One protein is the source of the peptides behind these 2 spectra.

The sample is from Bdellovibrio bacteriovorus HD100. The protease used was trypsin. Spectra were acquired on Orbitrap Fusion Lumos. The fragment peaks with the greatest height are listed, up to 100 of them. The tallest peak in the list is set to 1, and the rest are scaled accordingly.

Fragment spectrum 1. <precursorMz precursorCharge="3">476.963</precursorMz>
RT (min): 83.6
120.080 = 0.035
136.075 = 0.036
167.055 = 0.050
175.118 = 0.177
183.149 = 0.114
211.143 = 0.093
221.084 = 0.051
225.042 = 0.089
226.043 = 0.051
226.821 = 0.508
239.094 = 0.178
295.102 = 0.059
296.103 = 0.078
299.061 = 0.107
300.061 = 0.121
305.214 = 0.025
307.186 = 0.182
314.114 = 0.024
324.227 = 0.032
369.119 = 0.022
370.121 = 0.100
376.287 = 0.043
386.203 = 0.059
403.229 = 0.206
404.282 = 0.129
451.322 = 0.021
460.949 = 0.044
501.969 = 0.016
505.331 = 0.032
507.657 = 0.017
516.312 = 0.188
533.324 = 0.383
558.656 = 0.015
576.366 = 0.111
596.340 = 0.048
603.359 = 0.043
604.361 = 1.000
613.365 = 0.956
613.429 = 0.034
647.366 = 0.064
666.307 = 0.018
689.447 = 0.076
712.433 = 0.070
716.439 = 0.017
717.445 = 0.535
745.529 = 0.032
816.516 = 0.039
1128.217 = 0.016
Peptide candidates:
1. [+304.2071]-VEAIVPILDR [almost certain]
Identified fragments: b3 604.361, y5 613.365, b4 717.445, b2 533.324, y3 403.229, y4 516.312, y5++ 307.186, y1 175.118, b1 404.282, internal PI-CO 183.149, a3 576.366, internal PI 211.143, a4 689.447, y6 712.433, y3-NH3 386.203, y5-NH3 596.340, a1 376.287, b5 816.516, internal PIL 324.227, a2 505.331, cleaved tag 305.214

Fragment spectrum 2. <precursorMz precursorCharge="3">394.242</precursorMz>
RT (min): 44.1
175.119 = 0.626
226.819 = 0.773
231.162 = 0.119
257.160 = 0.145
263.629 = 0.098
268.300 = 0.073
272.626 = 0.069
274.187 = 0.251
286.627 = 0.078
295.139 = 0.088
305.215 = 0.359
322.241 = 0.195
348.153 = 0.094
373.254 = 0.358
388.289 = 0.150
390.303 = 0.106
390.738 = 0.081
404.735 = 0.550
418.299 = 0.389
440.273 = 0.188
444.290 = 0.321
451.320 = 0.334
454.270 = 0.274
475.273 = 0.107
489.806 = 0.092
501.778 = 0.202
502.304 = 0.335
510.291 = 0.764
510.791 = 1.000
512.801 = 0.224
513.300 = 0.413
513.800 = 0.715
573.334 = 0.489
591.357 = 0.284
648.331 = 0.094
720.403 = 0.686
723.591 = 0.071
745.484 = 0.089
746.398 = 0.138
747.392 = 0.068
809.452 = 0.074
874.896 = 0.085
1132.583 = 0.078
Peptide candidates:
1. [+304.2071]-RFAEVVR [almost certain]
Identified fragments: y6 720.403, y1 175.119, b4++ 404.735, y5 573.334, cleaved tag 305.215, y3 373.254, b2-NH3 591.357, b5++ 454.270, y2 274.187, y2-NH3 257.160, b1++ 231.162, internal FAE 348.153

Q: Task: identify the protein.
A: Polyphosphate kinase (ppk, Q6MP55).

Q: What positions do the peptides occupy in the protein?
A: RFAEVVR (280-286), VEAIVPILDR (650-659).

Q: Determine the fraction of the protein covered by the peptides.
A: Of the 726 residues in the protein, the peptides cover 17, or 2%.